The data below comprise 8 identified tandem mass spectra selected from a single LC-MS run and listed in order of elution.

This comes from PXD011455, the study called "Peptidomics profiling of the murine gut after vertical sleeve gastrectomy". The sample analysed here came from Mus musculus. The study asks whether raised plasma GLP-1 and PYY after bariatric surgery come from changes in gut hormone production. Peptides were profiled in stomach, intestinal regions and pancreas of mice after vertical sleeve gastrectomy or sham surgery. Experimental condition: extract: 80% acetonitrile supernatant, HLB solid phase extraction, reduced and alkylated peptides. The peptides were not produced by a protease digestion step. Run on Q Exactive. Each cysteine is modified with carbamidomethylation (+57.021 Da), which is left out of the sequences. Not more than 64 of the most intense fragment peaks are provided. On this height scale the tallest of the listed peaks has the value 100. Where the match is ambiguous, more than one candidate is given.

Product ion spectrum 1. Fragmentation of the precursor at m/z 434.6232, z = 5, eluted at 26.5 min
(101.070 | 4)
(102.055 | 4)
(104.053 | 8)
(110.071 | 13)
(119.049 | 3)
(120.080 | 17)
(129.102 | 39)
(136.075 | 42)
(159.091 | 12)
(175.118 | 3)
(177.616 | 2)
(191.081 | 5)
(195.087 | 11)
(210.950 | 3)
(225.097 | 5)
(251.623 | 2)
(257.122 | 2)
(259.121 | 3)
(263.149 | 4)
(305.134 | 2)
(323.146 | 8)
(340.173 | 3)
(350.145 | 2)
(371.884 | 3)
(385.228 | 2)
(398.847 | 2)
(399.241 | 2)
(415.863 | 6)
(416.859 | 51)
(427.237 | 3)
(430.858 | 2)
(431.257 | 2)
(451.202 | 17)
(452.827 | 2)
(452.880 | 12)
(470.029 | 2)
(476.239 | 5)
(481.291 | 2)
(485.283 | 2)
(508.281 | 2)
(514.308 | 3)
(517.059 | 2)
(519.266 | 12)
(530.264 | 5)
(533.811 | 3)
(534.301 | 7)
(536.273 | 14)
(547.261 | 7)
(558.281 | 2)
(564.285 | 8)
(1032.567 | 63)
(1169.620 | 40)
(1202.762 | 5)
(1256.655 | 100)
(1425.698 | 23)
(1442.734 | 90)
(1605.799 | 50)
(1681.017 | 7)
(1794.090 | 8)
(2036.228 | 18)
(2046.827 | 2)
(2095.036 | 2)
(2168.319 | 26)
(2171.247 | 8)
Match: GHQQLYWSHPRKFGQGSR
Estimated confidence: 98%
Bond coverage: 9 of 17
From protein: Small ribosomal subunit protein uS14 (Rps29, P62274)
Species: Mus musculus
Order taken from the database: G1-H2, P10-S17
Labelled peaks:
101.070,imm(Q)
110.071,imm(H)
120.080,imm(F)
136.075,imm(Y)
159.091,imm(W)
175.118,y(1)
195.087,b(2)
225.097,internal-SH
257.122,internal-QQ
305.134,b(3)-H2O
323.146,b(3)
451.202,b(4)
547.261,b(5)-NH3
564.285,b(5)
1032.567,y(9)
1169.620,y(10)
1256.655,y(11)
1425.698,y(12)-NH3
1442.734,y(12)
1605.799,y(13)
2095.036,y(17)-NH3

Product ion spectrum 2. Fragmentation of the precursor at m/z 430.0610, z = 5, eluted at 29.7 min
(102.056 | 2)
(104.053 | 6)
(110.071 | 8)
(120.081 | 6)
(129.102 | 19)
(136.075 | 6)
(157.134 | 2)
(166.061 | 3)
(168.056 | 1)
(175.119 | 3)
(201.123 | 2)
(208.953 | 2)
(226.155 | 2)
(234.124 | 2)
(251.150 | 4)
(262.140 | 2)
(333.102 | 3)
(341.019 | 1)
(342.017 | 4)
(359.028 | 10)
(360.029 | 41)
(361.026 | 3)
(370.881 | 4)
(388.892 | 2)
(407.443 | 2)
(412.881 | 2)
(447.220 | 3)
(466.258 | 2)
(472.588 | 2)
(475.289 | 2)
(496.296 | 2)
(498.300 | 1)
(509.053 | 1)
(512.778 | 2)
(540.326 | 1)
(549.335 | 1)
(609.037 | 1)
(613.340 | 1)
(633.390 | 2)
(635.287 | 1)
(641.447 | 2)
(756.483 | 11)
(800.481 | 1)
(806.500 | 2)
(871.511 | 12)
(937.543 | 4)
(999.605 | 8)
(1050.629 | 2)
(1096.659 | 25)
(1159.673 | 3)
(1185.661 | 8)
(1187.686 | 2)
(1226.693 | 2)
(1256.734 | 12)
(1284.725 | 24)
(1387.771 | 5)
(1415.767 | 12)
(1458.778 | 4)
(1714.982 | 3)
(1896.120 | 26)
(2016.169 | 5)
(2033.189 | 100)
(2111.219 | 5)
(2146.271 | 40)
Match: IHAKRVTIMPKDIQLARR
Estimated confidence: 99%
Bond coverage: 9 of 17
Order taken from the database: K4-T7, I8-M9, I13-R17
Labelled peaks:
104.053,imm(M)
110.071,imm(H)
175.119,y(1)
201.123,internal-VT
226.155,internal-PK
251.150,b(2)
407.443,y(17)(5+)
609.037,y(15)(3+)
756.483,y(6)
806.500,b(7)
871.511,y(7)
999.605,y(8)
1050.629,b(9)
1096.659,y(9)
1896.120,y(16)
2016.169,y(17)-NH3
2033.189,y(17)
2146.271,prec

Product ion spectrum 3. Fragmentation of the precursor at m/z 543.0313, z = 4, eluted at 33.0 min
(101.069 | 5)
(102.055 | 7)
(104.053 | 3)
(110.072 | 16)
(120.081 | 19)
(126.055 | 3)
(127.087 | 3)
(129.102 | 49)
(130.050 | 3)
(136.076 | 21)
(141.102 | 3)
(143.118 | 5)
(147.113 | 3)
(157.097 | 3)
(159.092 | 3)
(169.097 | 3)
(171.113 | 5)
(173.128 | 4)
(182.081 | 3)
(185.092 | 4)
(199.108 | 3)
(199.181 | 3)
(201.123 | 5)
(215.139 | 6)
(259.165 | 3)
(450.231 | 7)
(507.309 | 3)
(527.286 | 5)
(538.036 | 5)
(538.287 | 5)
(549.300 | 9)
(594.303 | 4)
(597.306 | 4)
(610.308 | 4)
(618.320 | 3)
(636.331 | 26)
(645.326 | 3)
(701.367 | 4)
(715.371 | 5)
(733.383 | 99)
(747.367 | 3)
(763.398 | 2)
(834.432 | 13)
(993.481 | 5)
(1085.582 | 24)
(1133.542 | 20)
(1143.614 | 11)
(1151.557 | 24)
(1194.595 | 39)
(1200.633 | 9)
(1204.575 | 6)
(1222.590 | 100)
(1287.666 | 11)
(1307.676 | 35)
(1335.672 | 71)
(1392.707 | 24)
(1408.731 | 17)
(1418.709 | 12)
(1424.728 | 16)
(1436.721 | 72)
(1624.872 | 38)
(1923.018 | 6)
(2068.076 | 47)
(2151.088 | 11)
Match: RSGGSRSFSAASAITPSVSRTS
Estimated confidence: 90%
Bond coverage: 8 of 21
From protein: Keratin, type II cytoskeletal 5 (Krt5, Q922U2)
Species: Mus musculus
Order taken from the database: R1-A10, A11-S12, S19-S22
Labelled peaks:
120.081,imm(F)
157.097,internal-PS-CO
171.113,internal-TP-CO
185.092,internal-PS
199.108,internal-TP
215.139,internal-IT
450.231,y(4)
549.300,y(5)
618.320,y(6)-H2O
636.331,y(6)
715.371,y(7)-H2O
733.383,y(7)
834.432,y(8)
993.481,b(10)
1133.542,b(12)-H2O
1151.557,b(12)
1194.595,a(13)
1204.575,b(13)-H2O
1222.590,b(13)
1307.676,a(14)
1335.672,b(14)
1408.731,a(15)
1418.709,b(15)-H2O
1436.721,b(15)

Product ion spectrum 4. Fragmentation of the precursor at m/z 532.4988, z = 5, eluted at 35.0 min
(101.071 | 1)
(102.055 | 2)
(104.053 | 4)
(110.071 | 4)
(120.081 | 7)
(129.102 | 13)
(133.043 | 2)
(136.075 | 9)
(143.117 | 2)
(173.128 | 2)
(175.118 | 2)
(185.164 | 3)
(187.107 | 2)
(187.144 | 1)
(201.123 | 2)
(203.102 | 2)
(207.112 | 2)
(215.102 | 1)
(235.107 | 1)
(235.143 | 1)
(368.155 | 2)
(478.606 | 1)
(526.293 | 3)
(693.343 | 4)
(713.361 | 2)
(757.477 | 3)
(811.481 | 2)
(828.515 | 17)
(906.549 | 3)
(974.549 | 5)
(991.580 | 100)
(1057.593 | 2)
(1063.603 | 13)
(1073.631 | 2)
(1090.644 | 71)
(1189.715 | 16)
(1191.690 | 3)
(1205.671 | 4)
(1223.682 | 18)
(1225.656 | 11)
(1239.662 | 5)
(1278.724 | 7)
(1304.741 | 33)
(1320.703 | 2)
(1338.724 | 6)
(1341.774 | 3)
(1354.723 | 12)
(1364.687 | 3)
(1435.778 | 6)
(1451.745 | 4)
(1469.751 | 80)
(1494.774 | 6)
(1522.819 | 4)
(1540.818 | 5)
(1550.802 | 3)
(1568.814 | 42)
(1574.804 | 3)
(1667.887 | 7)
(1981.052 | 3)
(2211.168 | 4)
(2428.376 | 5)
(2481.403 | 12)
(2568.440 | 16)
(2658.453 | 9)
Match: TEHAKRKTVTAMDVVYALKRQGR
Estimated confidence: 90%
Bond coverage: 10 of 22
Order taken from the database: T1-E2, A4-A11, L18-G22
Labelled peaks:
101.071,imm(Q)
102.055,imm(E)
104.053,imm(M)
110.071,imm(H)
136.075,imm(Y)
173.128,internal-TV-CO
175.118,y(1)
187.107,internal-DV-CO
201.123,internal-TV
203.102,a(2)
207.112,internal-YA-CO
215.102,internal-DV
235.107,internal-YA
368.155,b(3)
757.477,y(6)
811.481,y(7)-NH3
828.515,y(7)
974.549,y(8)-NH3
991.580,y(8)
1090.644,y(9)
1189.715,y(10)
1205.671,b(11)-H2O
1223.682,b(11)
1304.741,y(11)
1354.723,b(12)
1435.778,y(12)
1451.745,b(13)-H2O
1469.751,b(13)
1540.818,a(14)
1550.802,b(14)-H2O
1568.814,b(14)
1667.887,b(15)
2428.376,y(21)
2658.453,prec

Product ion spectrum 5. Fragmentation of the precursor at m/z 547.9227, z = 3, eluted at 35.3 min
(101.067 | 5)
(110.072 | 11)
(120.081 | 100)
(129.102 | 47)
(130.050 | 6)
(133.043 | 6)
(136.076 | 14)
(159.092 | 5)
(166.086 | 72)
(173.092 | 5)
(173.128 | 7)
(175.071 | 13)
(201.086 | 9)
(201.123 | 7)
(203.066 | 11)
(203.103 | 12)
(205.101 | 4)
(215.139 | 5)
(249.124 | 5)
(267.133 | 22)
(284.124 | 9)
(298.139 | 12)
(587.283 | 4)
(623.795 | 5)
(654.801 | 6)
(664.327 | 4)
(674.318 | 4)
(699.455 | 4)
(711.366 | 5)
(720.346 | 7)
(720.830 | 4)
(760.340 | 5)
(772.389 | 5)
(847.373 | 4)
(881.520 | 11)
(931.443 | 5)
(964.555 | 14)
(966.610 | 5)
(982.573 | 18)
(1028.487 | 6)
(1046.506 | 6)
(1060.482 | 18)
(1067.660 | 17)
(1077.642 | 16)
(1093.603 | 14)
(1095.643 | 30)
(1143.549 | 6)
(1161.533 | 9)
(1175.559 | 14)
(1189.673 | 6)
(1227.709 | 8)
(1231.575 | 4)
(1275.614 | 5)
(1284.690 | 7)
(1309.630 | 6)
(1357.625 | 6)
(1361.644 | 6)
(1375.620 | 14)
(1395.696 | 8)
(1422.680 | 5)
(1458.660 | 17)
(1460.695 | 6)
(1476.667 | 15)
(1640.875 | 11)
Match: DSICQRSKAEAETF
Estimated confidence: 99%
Bond coverage: 8 of 13
From protein: Keratin, type II cytoskeletal 1 (Krt1, P04104)
Species: Mus musculus
Order taken from the database: D1-S2, I3-R6, K8-A9
Labelled peaks:
120.081,imm(F)
133.043,imm(C(cam))
166.086,y(1)
173.092,internal-AE-CO
173.128,internal-SI-CO
175.071,a(2)
201.086,internal-AE
201.123,internal-SI
203.066,b(2)
249.124,y(2)-H2O
267.133,y(2)
298.139,b(3)-H2O
623.795,b(11)(2+)
654.801,y(11)-H2O(2+)
720.346,y(12)(2+)
760.340,b(6)
847.373,b(7)
1028.487,b(9)-H2O
1046.506,b(9)
1175.559,b(10)
1357.625,b(12)-H2O
1375.620,b(12)
1422.680,y(12)-NH3
1458.660,b(13)-H2O
1476.667,b(13)

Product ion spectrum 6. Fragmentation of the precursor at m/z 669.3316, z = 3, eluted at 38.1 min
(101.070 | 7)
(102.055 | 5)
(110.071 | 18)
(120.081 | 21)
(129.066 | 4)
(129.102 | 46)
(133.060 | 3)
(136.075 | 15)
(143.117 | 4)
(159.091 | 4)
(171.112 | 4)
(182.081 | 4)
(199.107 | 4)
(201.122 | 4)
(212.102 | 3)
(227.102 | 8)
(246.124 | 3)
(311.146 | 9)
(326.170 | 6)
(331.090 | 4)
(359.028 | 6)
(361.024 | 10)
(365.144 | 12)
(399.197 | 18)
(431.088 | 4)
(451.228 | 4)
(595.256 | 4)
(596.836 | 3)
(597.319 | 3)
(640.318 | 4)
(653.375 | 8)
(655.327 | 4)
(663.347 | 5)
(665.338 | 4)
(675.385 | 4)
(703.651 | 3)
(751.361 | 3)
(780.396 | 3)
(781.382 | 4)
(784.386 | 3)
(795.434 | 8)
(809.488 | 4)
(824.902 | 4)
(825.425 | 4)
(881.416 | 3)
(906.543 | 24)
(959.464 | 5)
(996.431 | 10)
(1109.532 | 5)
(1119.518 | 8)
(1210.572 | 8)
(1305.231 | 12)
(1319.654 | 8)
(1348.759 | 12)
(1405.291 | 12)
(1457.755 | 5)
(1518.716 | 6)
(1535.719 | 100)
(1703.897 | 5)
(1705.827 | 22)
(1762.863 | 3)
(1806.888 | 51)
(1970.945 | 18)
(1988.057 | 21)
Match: AQTGLPEVTIGKCSSNTDK
Estimated confidence: 90%
Bond coverage: 8 of 18
From protein: BPI fold-containing family A member 2 (Bpifa2, P07743)
Species: Mus musculus
Order taken from the database: A1-Q2, P6-E7, G11-K19
Labelled peaks:
101.070,imm(Q)
102.055,imm(E)
129.102,y(1)-H2O
326.170,internal-PEV
597.319,internal-PEVTIG
655.327,y(12)(2+)
824.902,y(15)(2+)
959.464,y(18)-NH3(2+)
996.431,y(9)
1109.532,y(10)
1210.572,y(11)
1518.716,y(14)-NH3
1535.719,y(14)
1705.827,y(16)
1806.888,y(17)

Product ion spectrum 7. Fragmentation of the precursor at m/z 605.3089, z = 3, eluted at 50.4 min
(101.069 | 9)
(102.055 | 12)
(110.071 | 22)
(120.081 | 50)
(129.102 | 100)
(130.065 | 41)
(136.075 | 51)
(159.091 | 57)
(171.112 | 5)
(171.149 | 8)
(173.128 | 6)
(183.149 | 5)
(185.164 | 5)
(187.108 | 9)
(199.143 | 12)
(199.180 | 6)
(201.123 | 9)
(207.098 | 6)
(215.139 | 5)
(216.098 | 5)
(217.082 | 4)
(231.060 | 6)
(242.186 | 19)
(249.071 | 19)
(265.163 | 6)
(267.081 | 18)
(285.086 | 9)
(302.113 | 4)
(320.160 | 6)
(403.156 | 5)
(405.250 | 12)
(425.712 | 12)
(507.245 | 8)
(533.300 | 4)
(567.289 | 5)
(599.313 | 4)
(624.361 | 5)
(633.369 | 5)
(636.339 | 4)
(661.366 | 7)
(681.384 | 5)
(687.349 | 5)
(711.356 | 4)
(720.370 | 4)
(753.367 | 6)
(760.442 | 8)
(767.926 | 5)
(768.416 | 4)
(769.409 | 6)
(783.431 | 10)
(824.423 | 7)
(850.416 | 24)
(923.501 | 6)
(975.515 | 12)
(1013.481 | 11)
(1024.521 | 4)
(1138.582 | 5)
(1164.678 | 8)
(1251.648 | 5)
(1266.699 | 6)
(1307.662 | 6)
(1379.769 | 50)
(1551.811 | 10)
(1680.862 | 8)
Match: LKYPIEHGIITNWDD
Estimated confidence: 98%
Bond coverage: 7 of 14
Order taken from the database: L1-K2, P4-I10
Labelled peaks:
102.055,imm(E)
110.071,imm(H)
136.075,imm(Y)
159.091,imm(W)
231.060,y(2)-H2O
242.186,b(2)
249.071,y(2)
405.250,b(3)
599.313,prec-H2O(3+)
624.361,b(11)-H2O(2+)
633.369,b(11)(2+)
681.384,b(12)-H2O(2+)
783.431,b(13)(2+)
1164.678,b(10)
1379.769,b(12)
1680.862,b(14)

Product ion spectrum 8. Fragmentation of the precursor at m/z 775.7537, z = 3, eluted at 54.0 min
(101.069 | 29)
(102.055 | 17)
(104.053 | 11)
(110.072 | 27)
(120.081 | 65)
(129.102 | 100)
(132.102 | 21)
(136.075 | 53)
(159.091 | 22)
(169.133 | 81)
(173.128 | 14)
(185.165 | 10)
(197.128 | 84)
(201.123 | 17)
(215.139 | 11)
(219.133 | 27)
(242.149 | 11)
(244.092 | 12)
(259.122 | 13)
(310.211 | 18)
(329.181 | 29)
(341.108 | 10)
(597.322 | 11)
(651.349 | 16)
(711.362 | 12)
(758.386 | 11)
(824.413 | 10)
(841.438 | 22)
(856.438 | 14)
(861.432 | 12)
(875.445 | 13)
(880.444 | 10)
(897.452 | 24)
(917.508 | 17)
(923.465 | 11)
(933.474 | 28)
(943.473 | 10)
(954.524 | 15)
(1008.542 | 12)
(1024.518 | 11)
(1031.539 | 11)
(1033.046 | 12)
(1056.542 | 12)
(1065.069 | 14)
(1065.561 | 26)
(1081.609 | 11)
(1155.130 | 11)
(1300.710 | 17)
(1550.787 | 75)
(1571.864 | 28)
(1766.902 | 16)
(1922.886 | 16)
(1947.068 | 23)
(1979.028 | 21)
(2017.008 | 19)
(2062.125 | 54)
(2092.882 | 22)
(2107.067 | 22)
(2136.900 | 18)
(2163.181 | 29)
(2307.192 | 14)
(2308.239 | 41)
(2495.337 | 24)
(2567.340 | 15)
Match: PVISAENWKPATKTDQVIQSL
Estimated confidence: 99%
Bond coverage: 10 of 20
From protein: Ubiquitin-conjugating enzyme E2 L3 (Ube2l3, P68037)
Species: Mus musculus
Order taken from the database: P1-V2, S4-E6, P10-Q16, V17-I18
Labelled peaks:
102.055,imm(E)
132.102,y(1)
159.091,imm(W)
169.133,a(2)
197.128,b(2)
201.123,y(2)-H2O
219.133,y(2)
310.211,b(3)
329.181,y(3)-H2O
597.322,b(6)
711.362,b(7)
875.445,b(16)-NH3(2+)
897.452,b(8)
1056.542,y(19)-NH3(2+)
1065.069,y(19)(2+)
1300.710,y(12)
1766.902,b(16)
1979.028,b(18)